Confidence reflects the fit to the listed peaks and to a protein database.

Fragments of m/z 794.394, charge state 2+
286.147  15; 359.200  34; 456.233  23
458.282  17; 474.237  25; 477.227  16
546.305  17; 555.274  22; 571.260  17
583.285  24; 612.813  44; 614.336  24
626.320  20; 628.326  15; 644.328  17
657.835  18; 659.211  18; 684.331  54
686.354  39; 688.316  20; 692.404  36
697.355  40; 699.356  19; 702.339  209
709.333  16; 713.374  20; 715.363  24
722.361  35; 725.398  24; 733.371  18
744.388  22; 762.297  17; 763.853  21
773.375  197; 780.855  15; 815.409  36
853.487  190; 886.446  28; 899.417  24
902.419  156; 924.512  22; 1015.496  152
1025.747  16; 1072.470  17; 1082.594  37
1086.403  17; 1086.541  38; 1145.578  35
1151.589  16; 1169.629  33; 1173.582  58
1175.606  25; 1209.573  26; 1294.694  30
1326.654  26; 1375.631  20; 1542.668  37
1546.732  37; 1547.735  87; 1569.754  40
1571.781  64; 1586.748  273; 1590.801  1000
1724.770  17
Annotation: 702.339: y6, 773.375: y7 +A, 902.419: y8 +E, 1015.496: y9 +L, 1086.541: y10 +A, 1173.582: y11 +S, 1375.631: y13 +SD, 688.316: y13^2+, 815.409: b8, 886.446: b9 +A, 286.147: y2-18, 684.331: y6-18, 555.274: b6-18
Peptide: VLSDSALEAPEATER, very high, 99%
Explained intensity: 27% | Precursor neutral mass: 1586.773 Da | Stretches of unproven order: V1-L2, S3-D4, P10-R15
Another precursor seems to contribute: TTTLSGTAPAAGVVPSR, charge 2, m/z 793.43; its peaks: 359.200: y3, 733.371: b8, 853.487: y9, 1082.594: y12, 1169.629: y13

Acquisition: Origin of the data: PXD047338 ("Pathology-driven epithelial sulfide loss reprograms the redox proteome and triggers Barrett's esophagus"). organism=Homo sapiens. Experimental condition: material: esophageal biopsy. The enzyme used for digestion was trypsin. Data acquired on timsTOF Pro 2.